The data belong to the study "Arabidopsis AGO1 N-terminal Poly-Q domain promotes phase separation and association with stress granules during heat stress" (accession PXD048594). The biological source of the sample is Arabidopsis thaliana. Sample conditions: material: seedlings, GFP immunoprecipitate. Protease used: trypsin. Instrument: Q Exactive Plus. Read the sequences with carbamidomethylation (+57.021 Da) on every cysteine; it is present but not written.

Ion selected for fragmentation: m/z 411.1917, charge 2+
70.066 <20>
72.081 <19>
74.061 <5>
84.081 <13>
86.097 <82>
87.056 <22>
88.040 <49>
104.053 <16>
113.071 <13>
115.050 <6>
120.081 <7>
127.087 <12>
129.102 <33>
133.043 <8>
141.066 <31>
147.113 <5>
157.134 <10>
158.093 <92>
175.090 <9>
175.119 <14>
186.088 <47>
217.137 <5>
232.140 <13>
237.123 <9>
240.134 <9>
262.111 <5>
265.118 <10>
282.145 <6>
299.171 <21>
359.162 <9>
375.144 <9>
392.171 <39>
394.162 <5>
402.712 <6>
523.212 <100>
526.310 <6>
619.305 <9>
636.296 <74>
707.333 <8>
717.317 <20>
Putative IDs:
1) NALMCGR (very strong)
Modified residues: only the fixed ones
Share of listed intensity explained: 63%
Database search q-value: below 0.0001
Order not shown by the fragments: none
Peak assignments:
| m/z | ion |
|---|---|
| 175.119 | y1 +R |
| 232.140 | y2 +G |
| 392.171 | y3 +C |
| 523.212 | y4 +M |
| 262.111 | y4^2 |
| 636.296 | y5 +L |
| 707.333 | y6 +A |
| 186.088 | b2 +NA |
| 299.171 | b3 +L |
| 375.144 | y3-NH3 |
| 282.145 | b3-NH3 |
| 87.056 | a1 |
| 158.093 | a2 |
| 86.097 | Imm-L/I |
| 104.053 | Imm-M |
| 133.043 | Imm-C(cam) |